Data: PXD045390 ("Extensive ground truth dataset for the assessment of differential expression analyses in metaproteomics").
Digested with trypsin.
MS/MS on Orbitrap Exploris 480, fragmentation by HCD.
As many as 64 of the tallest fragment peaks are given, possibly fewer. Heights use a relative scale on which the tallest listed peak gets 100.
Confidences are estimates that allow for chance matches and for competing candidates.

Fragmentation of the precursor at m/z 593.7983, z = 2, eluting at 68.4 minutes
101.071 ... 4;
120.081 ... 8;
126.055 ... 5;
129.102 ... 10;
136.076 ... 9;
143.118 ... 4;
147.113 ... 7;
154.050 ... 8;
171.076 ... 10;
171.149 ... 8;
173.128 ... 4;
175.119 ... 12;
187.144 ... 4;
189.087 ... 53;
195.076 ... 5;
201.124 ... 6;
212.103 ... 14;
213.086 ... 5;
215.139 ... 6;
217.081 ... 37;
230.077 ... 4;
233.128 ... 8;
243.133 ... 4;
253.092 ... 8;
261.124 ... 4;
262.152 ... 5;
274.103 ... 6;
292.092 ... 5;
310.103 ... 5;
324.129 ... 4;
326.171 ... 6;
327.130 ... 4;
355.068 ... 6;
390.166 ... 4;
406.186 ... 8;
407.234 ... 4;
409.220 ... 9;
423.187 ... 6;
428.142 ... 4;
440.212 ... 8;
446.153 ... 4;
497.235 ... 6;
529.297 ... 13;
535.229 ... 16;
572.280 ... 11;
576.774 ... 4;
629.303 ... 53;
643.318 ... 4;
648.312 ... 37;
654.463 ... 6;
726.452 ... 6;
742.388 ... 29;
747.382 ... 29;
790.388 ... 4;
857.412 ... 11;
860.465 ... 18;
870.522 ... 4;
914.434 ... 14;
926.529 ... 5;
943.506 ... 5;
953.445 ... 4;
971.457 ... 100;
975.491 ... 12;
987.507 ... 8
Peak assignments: 175.119 y_1; 195.076 b_2-NH3; 212.103 b_2; 310.103 b_3-NH3; 326.171 int PDL; 327.130 b_3; 406.186 y_3; 423.187 b_4-NH3; 440.212 b_4; 535.229 y_4; 648.312 y_5; 747.382 y_6; 860.465 y_7; 975.491 y_8
Candidate peptides:
1) NPDLVIEAC[+57.0215]R	secure
Formula: C49H83N15O17S; Calculated mass: 1185.5812 Da; Mass error: +0.7 ppm; Explained intensity: 24%; Bond coverage: 7 of 9; Order taken from the database: N1-P2, A8-C9
Likely also present: SEGGDLGYFSR [z=2] - 217.081 b_2; 262.152 y_2; 274.103 b_3; 409.220 y_3; 446.153 b_5; 572.280 y_4; 629.303 y_5; 742.388 y_6; 857.412 y_7; 914.434 y_8; 971.457 y_9